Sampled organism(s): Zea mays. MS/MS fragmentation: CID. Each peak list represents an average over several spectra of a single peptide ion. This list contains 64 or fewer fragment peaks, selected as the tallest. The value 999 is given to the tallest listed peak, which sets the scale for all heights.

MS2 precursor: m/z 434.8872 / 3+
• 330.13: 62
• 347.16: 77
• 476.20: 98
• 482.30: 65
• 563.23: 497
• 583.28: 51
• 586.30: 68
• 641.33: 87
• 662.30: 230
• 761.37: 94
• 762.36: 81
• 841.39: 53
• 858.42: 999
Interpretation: MGGAKPVVSEGDR (near certain)
Modified residues: none
Chemical formula: C53H91N17O19S
Explained intensity: 92%
Backbone bonds with an ion: 7 of 12
Order not fixed by the main ion series: G2-K5, G11-R13
Annotation:
- y3-NH3, 330.13
- y3, 347.16
- y4, 476.20
- y5, 563.23
- y12 2+, 586.30
- b7, 641.33
- y6, 662.30
- y7, 761.37
- y8-NH3, 841.39
- y8, 858.42